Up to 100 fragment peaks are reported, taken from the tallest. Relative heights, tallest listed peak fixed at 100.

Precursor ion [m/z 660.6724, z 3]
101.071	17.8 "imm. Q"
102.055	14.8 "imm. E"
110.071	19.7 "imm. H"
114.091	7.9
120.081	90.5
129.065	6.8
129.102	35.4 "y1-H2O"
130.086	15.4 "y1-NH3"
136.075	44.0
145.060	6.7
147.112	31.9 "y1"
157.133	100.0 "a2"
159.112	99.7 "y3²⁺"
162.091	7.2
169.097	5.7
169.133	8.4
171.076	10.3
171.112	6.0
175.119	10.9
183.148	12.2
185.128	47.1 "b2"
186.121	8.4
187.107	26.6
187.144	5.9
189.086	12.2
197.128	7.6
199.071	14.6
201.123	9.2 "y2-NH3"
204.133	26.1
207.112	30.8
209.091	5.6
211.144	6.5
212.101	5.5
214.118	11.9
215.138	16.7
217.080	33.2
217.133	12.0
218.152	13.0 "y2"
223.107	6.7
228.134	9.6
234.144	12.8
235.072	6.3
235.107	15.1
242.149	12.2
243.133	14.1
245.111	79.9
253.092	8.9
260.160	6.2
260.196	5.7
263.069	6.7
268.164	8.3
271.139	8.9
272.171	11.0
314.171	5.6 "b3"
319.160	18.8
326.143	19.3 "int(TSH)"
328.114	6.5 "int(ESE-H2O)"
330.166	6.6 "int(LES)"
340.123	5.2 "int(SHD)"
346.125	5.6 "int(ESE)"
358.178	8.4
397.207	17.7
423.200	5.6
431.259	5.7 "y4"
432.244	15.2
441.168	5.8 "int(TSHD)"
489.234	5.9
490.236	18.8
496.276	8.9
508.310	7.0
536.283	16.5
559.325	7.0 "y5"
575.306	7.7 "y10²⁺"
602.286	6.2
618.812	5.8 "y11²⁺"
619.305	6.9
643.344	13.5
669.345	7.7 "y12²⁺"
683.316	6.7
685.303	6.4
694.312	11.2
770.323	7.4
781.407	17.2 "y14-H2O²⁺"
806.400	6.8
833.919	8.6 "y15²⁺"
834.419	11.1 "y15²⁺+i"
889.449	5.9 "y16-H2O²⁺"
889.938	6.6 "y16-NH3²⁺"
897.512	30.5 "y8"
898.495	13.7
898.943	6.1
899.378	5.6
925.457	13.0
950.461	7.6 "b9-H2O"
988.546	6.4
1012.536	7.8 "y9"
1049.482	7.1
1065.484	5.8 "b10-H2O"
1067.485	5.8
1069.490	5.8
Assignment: ALESEITSHDPQLQNVAK
Confidence: near certain, 99%
Modified residues: none | Theoretical neutral mass: 1978.9960 Da | Explained intensity: 40% | Bonds covered: 12 of 17 | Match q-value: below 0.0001 | Protein match: Spectrin beta chain (beta-Spec, Q00963) | Location: 679-696 | Neutral mass: 1978.995 Da | Order taken from the database: A1-L2, S4-I6, P11-L13

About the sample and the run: Sampled organism(s): Drosophila melanogaster. For digestion, trypsin was used. MS instrument: Q Exactive | fragmentation: HCD.